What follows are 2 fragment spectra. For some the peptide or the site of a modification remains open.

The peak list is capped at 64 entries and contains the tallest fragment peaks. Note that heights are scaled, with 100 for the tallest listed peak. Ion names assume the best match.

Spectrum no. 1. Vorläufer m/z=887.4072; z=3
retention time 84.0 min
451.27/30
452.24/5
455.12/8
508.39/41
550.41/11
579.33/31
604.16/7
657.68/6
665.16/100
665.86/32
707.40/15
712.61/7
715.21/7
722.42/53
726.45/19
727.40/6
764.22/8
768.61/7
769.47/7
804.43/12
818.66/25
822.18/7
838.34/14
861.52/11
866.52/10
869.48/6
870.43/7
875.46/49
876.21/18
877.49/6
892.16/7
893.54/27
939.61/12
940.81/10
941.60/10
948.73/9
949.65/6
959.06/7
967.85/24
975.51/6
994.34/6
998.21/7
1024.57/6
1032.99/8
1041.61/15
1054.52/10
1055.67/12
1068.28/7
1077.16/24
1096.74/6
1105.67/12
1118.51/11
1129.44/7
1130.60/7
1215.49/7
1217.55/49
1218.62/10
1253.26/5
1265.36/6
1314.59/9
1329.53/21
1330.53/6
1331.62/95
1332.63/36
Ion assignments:
y1: 451.27
y2: 508.39
y3: 579.33
y4: 726.45
y5: 875.46
y6: 1118.51
y8: 1329.53
y8++: 665.16
y9++: 722.42
y11++: 861.52
b4: 707.40
b5: 838.34
b6: 939.61
b7: 1054.52
b8: 1217.55
b9: 1331.62
b12++: 893.54
b13++: 967.85
b14++: 1041.61
b15++: 1077.16
b16++: 1105.67
y7-NH3: 1215.49
b9-NH3: 1314.59
y1 isotope: 452.24
y4 isotope: 727.40
b8 isotope: 1218.62
y8 isotope: 1330.53
b9 isotope: 1332.63
Candidate sequences: {"[+304.2071]-TSTIMTDYNPNY[+79.9663]C[+45.9877]FAGK[+304.2071]": "99%"}
Modifications: a TMTpro tag on the N-terminus, phosphorylation on Y12, methylthio (MMTS) blocking on C13 and a TMTpro tag on K17; Monoisotopic mass: 2659.2019 Da; Share of listed intensity explained: 70%; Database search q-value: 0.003; Precursor neutral mass: 2659.200 Da

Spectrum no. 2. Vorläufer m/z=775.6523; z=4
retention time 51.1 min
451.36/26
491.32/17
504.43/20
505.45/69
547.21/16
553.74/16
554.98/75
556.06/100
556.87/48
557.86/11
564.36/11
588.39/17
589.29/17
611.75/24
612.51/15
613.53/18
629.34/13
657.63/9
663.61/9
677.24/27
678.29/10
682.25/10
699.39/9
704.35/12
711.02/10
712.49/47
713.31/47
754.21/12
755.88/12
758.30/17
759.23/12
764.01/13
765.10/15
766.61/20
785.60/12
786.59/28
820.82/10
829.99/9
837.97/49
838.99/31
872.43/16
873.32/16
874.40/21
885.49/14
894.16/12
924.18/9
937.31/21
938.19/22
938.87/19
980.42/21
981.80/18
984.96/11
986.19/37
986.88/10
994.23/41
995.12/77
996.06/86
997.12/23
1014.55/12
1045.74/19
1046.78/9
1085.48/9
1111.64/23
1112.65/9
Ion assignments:
y1: 451.36
y2: 588.39
y6: 1014.55
y7: 1111.64
y12++: 837.97
y15++: 996.06
y16++: 1045.74
b4: 629.34
b5: 758.30
b7: 872.43
b8++: 505.45
b9++: 554.98
b12++: 713.31
b13++: 786.59
b14++: 829.99
b15++: 894.16
y7 isotope: 1112.65
Candidate sequences: {"[+304.2071]-GPAVEGGHVNMAFSQSNPPSELHK[+304.2071] at M+1": "40%", "[+304.2071]-GPAVEGGHVNMAFSQSN[+0.9840]PPSELHK[+304.2071]": "25%", "[+304.2071]-GPAVEGGHVN[+0.9840]MAFSQSNPPSELHK[+304.2071]": "20%"}
Precursor neutral mass: 3098.580 Da (M+1 peak)

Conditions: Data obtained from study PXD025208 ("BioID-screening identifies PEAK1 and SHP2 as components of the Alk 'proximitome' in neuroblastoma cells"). This sample is of Homo sapiens origin. Streptavidin pull-down of biotinylated proteins, on-bead LysC/trypsin digestion, TMTpro 16-plex labelling, high-pH reversed-phase fractionation into 5 fractions; nanoLC C18 on Orbitrap Fusion Lumos, SPS-MS3 reporter quantitation. Experimental condition: strain: neuroblastoma cell line expressing inducible ALK-BirA*; material: cells; extract: streptavidin pull-down of biotinylated proteins. The peptides come from proteins digested with trypsin. These are CID spectra acquired on Orbitrap Fusion Lumos. Low-resolution MS/MS; allow 0.5 m/z on fragment masses.